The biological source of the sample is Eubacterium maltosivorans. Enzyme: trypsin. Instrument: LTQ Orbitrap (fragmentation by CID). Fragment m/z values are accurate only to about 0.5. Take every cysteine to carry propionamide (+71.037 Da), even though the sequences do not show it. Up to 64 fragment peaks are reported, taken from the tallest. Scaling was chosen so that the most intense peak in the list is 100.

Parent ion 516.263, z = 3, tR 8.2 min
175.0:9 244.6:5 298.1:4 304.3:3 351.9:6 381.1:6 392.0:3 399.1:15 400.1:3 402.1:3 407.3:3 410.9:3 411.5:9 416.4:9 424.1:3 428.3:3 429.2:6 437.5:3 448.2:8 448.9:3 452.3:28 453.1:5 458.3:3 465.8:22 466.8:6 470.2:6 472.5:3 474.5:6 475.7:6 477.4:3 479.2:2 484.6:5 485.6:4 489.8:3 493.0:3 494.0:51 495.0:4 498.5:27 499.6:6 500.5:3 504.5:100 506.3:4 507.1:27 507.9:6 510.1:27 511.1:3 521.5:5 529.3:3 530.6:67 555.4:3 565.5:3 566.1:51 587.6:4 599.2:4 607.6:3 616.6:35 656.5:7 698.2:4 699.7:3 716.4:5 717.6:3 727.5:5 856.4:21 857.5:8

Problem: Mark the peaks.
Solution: [(175.0, "y1 +R"), (416.4, "y7++"), (465.8, "y8++ +V"), (566.1, "y10++ +AE"), (616.6, "y11++ +T"), (411.5, "y11+++"), (716.4, "b7"), (298.1, "b3-H2O"), (399.1, "b4-H2O"), (599.2, "b6-H2O"), (530.6, "y9++ or b10++"), (400.1, "b4-H2O M+1"), (717.6, "b7 M+1")]

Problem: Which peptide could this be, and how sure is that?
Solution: EGETAEVEVDKGKR, 99%

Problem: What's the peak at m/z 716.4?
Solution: Peak at m/z 716.4, assigned b7: the first 7 residues (EGETAEV), charge 1+.

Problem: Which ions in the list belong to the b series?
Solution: b7.